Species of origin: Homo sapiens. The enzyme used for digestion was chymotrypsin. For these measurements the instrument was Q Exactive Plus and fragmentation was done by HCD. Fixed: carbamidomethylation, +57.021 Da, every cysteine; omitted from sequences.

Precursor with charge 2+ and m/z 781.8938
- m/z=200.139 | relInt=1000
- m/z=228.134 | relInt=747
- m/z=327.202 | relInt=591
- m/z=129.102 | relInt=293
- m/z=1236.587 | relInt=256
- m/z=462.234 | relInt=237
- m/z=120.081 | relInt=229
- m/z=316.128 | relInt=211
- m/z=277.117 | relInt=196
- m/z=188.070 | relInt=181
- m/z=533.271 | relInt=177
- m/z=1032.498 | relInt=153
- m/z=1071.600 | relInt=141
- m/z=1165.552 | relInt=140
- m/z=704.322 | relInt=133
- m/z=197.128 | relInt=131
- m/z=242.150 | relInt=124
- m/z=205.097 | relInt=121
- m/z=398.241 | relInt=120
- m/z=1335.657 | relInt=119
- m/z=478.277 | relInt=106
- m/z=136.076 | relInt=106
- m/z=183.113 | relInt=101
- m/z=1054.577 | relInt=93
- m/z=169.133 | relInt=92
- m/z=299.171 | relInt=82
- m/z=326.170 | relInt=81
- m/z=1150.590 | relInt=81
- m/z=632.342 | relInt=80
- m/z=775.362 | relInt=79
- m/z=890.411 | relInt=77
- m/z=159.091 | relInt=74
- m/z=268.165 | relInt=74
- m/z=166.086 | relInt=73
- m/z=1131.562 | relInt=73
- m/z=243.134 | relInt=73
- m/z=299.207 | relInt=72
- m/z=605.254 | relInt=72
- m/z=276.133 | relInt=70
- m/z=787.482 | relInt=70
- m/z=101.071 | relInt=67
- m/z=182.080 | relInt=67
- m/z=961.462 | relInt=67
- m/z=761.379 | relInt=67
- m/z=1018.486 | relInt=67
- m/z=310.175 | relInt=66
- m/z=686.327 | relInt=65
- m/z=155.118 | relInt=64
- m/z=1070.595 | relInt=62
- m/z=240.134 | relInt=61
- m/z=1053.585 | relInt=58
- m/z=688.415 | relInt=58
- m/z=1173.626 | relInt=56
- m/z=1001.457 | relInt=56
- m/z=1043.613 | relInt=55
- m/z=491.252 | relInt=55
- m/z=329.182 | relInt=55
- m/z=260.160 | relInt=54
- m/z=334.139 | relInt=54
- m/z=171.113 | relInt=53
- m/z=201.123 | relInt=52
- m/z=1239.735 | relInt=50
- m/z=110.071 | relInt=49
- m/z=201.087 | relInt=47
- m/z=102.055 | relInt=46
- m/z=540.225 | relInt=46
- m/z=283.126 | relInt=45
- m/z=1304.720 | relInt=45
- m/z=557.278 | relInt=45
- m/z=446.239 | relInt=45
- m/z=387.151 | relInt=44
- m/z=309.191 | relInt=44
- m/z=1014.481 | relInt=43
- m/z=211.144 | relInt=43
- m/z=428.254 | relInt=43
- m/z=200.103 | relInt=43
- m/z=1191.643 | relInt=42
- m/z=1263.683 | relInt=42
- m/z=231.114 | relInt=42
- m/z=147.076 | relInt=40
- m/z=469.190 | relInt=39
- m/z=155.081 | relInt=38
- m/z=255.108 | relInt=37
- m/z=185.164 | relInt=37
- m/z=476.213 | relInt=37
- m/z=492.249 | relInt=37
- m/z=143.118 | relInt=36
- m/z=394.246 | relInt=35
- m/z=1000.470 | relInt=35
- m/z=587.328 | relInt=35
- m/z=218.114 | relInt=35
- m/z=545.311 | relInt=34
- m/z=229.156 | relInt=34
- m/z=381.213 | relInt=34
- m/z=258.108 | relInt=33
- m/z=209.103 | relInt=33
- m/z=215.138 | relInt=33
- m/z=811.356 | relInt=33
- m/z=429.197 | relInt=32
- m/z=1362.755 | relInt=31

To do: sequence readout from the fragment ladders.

A neutral mass of 1561.773 Da follows from the precursor at m/z 781.8938 with charge 2+.

Start at 19.018 (water plus a proton) and follow the y series from the C-terminus:
y1 205.097: +186.079 = W
y2 334.139: +129.042 = E
y3 462.234: +128.095 = K
y4 533.271: +71.037 = A
y5 632.342: +99.071 = V
y6 761.379: +129.037 = E
y8 1018.486: +257.107 = a gap that may be A + W, or E + Q (this step gives no order)
y9 1165.552: +147.066 = F
y10 1236.587: +71.035 = A
y11 1335.657: +99.070 = V
From the last y ion up to MH+: 227.12 = a gap that may be A + R, or L/I + N, or Q + V (this step gives no order)

Beginning at a proton (1.007), read the b ions from the N-terminus:
b2 228.134: +227.127 = a gap that may be A + R, or L/I + N, or Q + V (this step gives no order)
b3 327.202: +99.068 = V
b4 398.241: +71.039 = A
b5 545.311: +147.070 = F

Putting the steps together: {227.127}VAF{257.107}EVAKEW. This is not a full sequence.

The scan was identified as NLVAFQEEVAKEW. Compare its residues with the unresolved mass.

227.127 Da is NL, whose residues add up to 227.127.
257.107 Da is QE, whose residues add up to 257.101.
Calculated mass 1561.778 Da; observed 1561.773 Da.

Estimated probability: 99%
Matched peaks:
imm. Q: 101.071
imm. E: 102.055
imm. F: 120.081
internal VA-CO: 143.118
imm. W: 159.091
internal VA: 171.113
a2: 200.139
y1: 205.097
b2: 228.134
internal QE: 258.108
internal FQ: 276.133
a3: 299.207
b3-H2O: 309.191
b3-NH3: 310.175
y2-H2O: 316.128
b3: 327.202
internal AKE: 329.182
y2: 334.139
b4-NH3: 381.213
internal QEE: 387.151
b4: 398.241
internal EEVA: 429.197
internal VAFQ: 446.239
y3: 462.234
internal AFQE: 476.213
y4: 533.271
b5: 545.311
y5: 632.342
y6: 761.379
y8-H2O: 1000.470
y8-NH3: 1001.457
y8: 1018.486
y9: 1165.552
y10: 1236.587
y11: 1335.657